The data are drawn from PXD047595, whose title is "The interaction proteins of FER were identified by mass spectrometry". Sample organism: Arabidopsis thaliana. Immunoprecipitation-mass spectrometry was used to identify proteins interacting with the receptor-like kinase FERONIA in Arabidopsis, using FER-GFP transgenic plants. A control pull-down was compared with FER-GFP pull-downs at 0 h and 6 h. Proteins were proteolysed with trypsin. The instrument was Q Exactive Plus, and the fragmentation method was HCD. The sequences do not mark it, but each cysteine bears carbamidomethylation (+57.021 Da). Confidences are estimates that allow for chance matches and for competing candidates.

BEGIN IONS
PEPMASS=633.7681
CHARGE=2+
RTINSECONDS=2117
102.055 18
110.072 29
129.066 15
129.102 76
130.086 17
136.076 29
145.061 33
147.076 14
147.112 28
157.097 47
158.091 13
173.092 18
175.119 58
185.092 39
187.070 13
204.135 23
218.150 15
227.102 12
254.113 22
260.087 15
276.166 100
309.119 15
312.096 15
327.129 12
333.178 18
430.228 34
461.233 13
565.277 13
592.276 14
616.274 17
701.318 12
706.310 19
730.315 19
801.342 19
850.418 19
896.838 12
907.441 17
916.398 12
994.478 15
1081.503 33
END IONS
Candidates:
  SGDSDVNMQDAK | 0.99
Theoretical neutral mass: 1265.5194 Da
Explained intensity: 26%
Cleavages seen: 8 of 11
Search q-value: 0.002
Neutral mass: 1265.522 Da
Termini: one end was not made by the enzyme
Stretches of unproven order: S1-G2, S4-V6
Annotation:
  129.102 y1-H2O
  130.086 y1-NH3
  145.061 b2
  147.112 y1
  218.150 y2
  260.087 b3
  333.178 y3
  461.233 y4
  592.276 y5
  706.310 y6